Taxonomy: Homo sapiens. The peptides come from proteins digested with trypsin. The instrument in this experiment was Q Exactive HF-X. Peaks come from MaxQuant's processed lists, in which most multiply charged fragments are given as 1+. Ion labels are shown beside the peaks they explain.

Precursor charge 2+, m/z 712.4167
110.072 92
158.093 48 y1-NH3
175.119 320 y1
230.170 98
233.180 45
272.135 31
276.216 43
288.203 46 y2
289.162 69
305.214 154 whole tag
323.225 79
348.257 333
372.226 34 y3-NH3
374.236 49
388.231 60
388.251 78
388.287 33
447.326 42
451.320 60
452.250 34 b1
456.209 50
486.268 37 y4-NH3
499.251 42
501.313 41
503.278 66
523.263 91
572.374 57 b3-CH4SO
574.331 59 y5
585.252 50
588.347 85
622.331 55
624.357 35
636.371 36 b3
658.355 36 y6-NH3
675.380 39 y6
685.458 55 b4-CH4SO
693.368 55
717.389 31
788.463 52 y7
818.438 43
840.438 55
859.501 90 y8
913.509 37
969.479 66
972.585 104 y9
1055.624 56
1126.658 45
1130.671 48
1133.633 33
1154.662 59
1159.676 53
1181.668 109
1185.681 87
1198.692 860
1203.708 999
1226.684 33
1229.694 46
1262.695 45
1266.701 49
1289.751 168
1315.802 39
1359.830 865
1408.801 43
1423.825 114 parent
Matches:
- (tmtpro)-M(ox)LAITANTLR - very likely
Modified residues: a TMTpro tag on the N-terminus and oxidation on M1
Molecular formula: C55[13C]7H111N15[15N]2O18S
Calculated monoisotopic mass: 1422.8189 Da
Precursor mass error: -0.1 ppm
Bond coverage: 7 of 9
Organism: Homo sapiens
Measured neutral mass: 1422.819 Da
Residues whose order the peaks leave open: A6-T8